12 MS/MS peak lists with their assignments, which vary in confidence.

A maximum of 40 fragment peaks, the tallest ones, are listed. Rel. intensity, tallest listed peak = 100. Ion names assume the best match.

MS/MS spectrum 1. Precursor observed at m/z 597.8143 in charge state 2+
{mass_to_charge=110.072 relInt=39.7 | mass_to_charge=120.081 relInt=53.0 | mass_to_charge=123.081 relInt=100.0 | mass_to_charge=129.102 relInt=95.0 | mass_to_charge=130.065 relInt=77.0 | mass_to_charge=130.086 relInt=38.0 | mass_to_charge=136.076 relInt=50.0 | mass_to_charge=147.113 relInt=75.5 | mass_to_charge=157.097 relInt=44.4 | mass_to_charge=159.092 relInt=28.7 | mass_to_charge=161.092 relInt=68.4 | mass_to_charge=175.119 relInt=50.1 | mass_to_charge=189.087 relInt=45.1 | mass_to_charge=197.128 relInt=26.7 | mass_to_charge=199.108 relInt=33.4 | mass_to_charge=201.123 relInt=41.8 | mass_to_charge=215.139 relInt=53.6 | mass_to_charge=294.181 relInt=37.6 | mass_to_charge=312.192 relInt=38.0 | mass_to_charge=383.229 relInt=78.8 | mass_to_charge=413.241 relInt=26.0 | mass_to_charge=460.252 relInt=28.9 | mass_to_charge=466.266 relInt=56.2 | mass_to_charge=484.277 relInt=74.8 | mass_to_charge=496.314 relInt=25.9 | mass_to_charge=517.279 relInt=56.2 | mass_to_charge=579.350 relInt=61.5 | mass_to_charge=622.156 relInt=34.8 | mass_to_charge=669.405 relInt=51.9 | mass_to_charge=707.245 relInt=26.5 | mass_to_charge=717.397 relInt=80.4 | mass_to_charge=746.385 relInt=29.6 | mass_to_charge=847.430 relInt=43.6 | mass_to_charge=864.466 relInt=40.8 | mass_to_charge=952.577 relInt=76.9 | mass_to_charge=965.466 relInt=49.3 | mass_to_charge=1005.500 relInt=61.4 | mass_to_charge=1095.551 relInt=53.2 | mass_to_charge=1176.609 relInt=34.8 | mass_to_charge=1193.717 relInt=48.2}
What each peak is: -
Ranking: unassigned

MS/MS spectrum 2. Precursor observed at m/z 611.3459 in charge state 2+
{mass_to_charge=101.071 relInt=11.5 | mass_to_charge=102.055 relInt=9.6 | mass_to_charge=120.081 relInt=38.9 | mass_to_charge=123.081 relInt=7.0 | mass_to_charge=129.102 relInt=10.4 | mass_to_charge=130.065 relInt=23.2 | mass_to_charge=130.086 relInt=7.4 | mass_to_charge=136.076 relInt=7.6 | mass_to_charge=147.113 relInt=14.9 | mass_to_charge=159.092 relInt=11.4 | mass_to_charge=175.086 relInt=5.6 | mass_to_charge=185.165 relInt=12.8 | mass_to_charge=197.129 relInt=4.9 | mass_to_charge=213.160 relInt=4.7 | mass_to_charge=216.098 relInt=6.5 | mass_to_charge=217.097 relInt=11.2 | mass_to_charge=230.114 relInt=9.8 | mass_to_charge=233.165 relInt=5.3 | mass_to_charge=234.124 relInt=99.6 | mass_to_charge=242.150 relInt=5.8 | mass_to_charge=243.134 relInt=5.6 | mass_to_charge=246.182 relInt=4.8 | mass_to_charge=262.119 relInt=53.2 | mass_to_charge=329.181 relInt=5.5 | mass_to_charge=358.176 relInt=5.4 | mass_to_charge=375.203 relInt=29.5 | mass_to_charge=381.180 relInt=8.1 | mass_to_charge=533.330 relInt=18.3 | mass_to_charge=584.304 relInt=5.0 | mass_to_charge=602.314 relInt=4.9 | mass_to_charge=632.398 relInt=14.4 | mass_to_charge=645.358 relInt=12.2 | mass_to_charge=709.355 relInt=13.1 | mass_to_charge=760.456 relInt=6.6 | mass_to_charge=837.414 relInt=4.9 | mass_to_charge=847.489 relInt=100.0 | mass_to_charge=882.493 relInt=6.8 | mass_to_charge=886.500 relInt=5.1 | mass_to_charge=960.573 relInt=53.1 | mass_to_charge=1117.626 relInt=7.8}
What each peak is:
- y1 +K, 147.113
- y2 +V, 246.182
- y8, 847.489
- y9 +L, 960.573
- b3 +FGG, 262.119
- b4 +L, 375.203
- y1-H2O, 129.102
- y1-NH3, 130.086
- a3, 234.124
- int LV-CO, 185.165
- int LV, 213.160
- imm. F, 120.081
Ranking:
* FGGLVSTSNIVK [fair]

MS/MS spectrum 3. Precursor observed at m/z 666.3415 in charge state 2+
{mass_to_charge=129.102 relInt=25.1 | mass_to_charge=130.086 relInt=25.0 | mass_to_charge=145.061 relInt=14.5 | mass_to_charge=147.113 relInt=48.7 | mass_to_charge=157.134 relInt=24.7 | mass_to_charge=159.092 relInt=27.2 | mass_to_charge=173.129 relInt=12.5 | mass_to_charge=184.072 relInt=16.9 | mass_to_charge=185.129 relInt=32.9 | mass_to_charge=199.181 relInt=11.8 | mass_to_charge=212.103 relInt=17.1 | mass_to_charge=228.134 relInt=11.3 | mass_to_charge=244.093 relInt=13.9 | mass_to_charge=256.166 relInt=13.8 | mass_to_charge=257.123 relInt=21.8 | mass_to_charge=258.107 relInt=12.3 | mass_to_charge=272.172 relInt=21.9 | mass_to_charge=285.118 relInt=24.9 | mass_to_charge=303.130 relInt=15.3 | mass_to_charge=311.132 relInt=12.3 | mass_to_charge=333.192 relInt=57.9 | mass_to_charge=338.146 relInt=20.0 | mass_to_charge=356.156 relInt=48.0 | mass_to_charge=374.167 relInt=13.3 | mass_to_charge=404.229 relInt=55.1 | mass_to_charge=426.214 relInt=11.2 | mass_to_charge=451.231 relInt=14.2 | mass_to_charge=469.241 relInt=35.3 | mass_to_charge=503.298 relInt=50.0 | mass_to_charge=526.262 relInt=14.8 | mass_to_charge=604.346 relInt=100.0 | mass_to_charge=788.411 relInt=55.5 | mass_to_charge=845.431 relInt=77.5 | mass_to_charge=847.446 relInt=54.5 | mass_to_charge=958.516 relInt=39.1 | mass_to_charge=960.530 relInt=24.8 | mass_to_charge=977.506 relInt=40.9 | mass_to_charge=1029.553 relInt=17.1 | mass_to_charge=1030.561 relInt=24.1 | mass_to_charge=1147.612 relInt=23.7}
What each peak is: -
Ranking: not identified

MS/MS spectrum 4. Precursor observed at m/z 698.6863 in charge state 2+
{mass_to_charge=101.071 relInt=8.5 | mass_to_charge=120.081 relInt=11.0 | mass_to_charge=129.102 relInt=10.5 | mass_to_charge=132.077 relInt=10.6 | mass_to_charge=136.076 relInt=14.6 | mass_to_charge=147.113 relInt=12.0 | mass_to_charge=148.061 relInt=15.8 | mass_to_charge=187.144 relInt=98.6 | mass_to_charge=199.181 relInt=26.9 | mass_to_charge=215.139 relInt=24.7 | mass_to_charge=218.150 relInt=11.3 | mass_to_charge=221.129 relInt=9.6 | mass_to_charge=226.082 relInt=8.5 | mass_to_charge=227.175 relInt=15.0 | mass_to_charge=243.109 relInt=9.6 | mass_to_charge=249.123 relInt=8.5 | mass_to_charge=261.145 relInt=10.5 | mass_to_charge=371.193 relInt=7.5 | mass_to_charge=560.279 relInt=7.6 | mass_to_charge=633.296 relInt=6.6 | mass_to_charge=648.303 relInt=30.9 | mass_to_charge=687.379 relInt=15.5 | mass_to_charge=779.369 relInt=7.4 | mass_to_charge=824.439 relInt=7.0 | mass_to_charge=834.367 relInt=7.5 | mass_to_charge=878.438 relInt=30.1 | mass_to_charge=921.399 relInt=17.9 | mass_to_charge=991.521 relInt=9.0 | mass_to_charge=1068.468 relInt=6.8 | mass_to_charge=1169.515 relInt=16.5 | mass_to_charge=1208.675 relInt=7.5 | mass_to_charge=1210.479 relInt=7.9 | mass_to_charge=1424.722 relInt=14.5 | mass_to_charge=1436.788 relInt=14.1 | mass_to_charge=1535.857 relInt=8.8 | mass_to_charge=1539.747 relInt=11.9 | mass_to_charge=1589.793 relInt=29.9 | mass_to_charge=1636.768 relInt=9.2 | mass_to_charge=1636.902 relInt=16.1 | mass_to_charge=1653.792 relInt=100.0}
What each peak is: -
Ranking: no peptide assigned

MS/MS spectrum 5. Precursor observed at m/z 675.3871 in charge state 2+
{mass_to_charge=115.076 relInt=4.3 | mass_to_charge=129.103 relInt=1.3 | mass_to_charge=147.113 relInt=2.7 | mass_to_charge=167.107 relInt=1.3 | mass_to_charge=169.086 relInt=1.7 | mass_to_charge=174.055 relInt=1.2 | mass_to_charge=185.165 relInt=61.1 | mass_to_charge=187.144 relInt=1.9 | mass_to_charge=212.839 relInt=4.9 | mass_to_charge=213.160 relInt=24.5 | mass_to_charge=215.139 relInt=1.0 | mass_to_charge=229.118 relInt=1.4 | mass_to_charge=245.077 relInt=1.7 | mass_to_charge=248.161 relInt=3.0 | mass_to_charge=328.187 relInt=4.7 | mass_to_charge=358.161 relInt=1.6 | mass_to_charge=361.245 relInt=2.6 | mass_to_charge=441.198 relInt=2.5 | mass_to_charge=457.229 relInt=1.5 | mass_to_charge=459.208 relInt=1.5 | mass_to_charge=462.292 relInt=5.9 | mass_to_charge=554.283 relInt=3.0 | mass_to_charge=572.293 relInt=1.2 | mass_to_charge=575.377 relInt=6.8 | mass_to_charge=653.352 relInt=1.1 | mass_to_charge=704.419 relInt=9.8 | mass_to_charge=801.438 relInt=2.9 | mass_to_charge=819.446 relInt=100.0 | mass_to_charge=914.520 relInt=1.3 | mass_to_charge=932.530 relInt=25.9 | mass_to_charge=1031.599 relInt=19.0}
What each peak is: -
Ranking: not identified

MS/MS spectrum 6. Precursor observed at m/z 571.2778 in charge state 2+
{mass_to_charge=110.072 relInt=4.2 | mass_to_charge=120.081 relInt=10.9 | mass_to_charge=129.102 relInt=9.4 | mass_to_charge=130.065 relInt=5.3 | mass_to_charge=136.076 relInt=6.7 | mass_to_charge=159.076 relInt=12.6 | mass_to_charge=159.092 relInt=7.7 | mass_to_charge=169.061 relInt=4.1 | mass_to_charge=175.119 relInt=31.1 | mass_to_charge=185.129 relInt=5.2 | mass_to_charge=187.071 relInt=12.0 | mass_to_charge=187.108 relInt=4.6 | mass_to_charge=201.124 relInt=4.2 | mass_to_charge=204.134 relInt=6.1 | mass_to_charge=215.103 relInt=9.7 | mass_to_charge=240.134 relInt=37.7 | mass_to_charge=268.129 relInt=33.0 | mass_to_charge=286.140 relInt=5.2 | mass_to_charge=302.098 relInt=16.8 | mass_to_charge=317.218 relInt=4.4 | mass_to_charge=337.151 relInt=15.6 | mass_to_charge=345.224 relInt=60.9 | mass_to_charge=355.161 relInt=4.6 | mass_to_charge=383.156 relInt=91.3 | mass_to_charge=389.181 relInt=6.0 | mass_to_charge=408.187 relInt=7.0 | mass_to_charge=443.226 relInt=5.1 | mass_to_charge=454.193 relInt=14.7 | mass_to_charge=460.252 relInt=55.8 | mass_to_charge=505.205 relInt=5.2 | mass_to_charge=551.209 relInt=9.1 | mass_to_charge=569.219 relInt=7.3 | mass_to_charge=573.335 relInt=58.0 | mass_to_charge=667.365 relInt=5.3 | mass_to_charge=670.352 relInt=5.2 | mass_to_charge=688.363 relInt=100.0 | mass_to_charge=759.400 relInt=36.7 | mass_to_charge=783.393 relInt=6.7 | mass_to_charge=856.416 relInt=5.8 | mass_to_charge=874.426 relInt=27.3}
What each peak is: -
Ranking: no peptide assigned

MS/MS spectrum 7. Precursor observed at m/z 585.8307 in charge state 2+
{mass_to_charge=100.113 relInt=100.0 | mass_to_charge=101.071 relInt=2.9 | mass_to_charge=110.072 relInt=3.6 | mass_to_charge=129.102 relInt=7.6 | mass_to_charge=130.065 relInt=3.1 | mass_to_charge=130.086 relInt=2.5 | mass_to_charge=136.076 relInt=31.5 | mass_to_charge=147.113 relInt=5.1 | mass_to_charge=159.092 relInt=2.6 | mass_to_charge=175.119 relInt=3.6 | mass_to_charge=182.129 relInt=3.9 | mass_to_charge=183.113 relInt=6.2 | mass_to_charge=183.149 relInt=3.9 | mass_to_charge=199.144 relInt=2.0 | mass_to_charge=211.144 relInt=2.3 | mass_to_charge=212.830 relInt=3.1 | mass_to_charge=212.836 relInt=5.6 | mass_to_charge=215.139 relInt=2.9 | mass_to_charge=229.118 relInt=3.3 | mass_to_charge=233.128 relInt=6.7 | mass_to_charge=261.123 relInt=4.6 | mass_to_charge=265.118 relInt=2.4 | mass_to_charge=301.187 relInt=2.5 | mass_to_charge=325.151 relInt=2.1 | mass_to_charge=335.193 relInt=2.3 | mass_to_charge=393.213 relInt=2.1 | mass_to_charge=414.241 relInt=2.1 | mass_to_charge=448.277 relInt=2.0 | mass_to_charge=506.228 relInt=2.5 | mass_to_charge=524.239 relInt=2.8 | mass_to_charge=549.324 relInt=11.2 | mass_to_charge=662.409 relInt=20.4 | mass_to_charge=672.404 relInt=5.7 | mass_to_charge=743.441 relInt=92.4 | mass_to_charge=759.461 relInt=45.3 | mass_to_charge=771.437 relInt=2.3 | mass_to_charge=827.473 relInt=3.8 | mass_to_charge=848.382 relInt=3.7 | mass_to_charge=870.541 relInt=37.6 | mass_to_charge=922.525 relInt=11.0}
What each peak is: -
Ranking: not identified

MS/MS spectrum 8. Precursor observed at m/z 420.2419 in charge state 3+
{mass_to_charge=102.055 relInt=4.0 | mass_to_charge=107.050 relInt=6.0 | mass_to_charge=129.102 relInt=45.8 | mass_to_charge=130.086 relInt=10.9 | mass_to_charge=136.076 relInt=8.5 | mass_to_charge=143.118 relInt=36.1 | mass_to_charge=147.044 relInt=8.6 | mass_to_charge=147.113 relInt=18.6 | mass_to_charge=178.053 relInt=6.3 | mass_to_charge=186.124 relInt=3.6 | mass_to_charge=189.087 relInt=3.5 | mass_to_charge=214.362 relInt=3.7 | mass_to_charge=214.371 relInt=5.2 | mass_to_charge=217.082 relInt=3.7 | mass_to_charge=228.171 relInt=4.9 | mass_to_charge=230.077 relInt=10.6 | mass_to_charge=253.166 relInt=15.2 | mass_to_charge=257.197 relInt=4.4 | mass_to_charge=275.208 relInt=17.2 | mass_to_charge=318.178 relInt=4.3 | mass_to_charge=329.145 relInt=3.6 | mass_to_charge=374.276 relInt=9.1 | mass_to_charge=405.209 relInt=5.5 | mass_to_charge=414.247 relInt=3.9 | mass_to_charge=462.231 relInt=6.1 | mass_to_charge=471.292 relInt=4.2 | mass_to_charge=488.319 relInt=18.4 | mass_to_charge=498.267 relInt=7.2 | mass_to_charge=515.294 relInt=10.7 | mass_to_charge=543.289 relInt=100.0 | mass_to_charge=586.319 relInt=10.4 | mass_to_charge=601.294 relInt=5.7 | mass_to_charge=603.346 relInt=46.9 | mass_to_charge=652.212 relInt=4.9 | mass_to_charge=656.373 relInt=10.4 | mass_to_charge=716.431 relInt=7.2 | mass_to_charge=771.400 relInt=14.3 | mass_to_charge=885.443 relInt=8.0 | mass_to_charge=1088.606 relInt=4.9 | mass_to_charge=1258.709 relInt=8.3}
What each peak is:
- y1 +K, 147.113
- y3 +NG, 318.178
- y4 +S, 405.209
- b2 +KK, 257.197
- b2 2+, 129.102
- y1-NH3, 130.086
- y2-H2O, 186.124
- prec, 1258.709
- imm. E, 102.055
Ranking:
* KKLENIQSNGK [fair]

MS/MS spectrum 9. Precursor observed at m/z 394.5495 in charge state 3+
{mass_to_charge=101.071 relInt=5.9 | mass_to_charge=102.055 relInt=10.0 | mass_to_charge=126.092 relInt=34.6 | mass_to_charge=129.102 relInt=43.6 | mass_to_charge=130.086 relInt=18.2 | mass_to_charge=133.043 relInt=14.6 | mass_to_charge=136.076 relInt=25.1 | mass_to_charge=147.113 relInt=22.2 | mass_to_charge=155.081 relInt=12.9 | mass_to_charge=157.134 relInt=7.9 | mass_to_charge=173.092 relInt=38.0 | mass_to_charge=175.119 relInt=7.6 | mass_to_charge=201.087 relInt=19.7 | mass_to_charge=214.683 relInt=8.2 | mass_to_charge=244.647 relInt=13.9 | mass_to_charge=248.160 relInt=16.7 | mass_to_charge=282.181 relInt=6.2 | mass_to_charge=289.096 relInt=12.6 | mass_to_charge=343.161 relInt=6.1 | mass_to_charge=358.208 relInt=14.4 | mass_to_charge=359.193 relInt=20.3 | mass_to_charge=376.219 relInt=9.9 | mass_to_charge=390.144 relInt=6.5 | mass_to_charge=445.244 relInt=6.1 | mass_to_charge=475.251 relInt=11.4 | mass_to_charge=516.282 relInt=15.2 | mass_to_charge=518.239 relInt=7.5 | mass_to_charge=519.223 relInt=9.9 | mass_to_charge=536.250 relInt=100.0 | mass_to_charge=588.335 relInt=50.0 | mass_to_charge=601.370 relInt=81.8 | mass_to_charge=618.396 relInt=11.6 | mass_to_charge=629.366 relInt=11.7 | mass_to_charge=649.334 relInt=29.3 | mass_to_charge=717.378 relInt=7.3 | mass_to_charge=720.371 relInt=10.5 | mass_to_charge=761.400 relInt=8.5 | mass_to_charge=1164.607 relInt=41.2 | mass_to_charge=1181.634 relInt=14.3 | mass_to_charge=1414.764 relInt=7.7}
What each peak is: -
Ranking: no confident match

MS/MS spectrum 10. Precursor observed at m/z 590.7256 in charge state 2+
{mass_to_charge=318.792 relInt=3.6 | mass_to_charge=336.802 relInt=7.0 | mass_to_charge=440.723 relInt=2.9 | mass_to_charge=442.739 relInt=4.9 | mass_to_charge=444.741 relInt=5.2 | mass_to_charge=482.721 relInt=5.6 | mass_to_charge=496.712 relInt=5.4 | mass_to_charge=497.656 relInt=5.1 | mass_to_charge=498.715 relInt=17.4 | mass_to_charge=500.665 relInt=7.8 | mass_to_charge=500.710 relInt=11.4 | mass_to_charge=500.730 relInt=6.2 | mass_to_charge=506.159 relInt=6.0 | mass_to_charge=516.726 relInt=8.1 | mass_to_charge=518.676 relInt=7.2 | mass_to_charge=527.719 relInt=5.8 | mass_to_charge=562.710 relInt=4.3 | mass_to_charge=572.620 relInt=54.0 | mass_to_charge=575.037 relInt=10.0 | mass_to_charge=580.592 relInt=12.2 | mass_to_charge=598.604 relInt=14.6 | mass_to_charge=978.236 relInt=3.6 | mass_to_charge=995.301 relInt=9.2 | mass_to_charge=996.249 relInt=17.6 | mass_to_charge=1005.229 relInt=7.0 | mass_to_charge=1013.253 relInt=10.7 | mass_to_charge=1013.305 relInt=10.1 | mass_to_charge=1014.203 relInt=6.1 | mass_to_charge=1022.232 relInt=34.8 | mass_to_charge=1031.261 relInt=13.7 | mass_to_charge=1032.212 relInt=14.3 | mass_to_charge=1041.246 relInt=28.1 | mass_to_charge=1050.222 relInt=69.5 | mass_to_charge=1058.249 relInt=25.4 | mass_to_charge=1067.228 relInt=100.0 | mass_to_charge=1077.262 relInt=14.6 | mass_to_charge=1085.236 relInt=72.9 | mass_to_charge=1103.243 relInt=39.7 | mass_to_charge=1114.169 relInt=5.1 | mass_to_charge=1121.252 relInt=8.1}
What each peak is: -
Ranking: unknown

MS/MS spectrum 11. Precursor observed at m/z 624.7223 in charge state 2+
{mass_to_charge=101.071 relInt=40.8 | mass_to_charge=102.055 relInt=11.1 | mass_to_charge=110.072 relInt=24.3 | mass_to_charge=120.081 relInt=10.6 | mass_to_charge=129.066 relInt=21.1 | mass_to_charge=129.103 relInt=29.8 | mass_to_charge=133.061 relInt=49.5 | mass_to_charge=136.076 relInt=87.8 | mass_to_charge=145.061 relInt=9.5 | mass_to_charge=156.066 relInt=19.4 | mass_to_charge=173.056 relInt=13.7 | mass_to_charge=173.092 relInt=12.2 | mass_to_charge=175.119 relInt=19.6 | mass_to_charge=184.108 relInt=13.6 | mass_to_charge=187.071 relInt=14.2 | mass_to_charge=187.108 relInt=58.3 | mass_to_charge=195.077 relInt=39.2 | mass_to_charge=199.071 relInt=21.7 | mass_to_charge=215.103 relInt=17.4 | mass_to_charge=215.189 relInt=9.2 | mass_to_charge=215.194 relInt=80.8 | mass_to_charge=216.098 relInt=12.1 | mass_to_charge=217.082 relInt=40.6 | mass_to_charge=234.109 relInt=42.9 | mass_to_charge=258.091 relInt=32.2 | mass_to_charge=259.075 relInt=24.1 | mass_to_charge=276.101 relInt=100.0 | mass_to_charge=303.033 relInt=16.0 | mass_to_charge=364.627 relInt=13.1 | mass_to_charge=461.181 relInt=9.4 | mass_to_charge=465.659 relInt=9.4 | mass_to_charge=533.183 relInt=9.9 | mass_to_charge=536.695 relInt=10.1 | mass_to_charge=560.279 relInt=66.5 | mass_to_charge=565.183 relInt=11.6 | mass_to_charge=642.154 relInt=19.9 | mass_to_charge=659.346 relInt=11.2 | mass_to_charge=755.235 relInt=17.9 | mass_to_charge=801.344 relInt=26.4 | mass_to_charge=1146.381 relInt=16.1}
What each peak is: -
Ranking: no reliable match

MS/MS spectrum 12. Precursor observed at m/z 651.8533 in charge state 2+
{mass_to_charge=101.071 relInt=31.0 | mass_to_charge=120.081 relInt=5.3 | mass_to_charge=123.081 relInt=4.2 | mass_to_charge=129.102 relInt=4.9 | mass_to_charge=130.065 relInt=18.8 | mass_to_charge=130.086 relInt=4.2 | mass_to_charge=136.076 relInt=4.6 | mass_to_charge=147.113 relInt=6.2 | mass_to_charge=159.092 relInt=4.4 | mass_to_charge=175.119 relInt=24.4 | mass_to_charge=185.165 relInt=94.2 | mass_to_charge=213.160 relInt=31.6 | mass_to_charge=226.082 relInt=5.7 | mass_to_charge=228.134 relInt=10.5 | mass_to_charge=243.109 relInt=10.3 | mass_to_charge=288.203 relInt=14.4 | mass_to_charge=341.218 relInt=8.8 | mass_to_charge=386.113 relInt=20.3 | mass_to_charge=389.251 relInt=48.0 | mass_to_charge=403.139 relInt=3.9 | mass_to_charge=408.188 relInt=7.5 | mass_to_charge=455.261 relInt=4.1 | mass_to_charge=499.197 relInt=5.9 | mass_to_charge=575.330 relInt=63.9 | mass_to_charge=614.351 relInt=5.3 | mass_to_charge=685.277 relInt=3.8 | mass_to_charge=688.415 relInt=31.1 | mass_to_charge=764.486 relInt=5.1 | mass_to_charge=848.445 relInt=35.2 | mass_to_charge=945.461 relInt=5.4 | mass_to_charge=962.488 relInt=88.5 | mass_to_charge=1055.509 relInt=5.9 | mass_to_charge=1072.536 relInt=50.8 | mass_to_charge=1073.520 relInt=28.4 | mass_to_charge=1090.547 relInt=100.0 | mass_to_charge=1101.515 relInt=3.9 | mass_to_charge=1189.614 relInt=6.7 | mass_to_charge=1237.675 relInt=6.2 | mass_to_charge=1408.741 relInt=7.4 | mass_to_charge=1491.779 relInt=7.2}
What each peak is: -
Ranking: not identified

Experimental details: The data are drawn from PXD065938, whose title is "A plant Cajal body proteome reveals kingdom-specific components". Derived from Nicotiana benthamiana. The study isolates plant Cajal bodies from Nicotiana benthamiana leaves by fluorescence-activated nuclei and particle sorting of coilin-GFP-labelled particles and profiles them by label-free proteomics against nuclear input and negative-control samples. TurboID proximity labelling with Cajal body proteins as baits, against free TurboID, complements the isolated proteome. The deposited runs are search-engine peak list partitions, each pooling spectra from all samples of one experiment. Digest: trypsin. Where isotope peaks gave a fragment's charge, it was converted to its singly charged m/z.